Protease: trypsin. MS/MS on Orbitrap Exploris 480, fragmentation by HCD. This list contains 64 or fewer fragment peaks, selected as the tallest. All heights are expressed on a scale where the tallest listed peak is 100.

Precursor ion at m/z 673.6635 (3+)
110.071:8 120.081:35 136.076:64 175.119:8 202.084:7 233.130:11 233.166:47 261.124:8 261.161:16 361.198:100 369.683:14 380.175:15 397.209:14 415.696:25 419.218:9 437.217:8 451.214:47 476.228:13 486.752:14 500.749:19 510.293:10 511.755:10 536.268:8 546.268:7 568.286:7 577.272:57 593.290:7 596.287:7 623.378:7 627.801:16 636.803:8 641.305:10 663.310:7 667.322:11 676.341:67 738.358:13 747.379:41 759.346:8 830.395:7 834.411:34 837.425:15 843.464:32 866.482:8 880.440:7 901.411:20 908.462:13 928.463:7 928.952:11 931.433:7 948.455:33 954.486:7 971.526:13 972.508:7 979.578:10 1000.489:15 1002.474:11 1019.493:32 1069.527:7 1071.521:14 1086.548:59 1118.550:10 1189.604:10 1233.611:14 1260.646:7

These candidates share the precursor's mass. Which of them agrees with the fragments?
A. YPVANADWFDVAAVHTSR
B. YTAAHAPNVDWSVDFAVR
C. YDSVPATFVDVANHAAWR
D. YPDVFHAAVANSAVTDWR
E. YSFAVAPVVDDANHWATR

D, that is, YPDVFHAAVANSAVTDWR.

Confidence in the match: very strong, 99%
Ions assigned: 175.119 [y1], 361.198 [y2], 476.228 [y3], 577.272 [y4], 676.341 [y5], 747.379 [y6], 834.411 [y7], 948.455 [y8], 1019.493 [y9], 1118.550 [y10], 1189.604 [y11], 1260.646 [y12], 928.463 [y17++], 261.124 [b2], 759.346 [b6], 380.175 [b6++], 830.395 [b7], 415.696 [b7++], 901.411 [b8], 451.214 [b8++], 1000.489 [b9], 500.749 [b9++], 1071.521 [b10], 536.268 [b10++], 593.290 [b11++], 636.803 [b12++], 931.433 [y8-NH3], 1002.474 [y9-NH3], 627.801 [b12-H2O++], 663.310 [b13-H2O++], 233.130 [a2], 202.084 [int NS], 596.287 [int PDVFH], 667.322 [int PDVFHA], 110.071 [imm H], 120.081 [imm F], 136.076 [imm Y]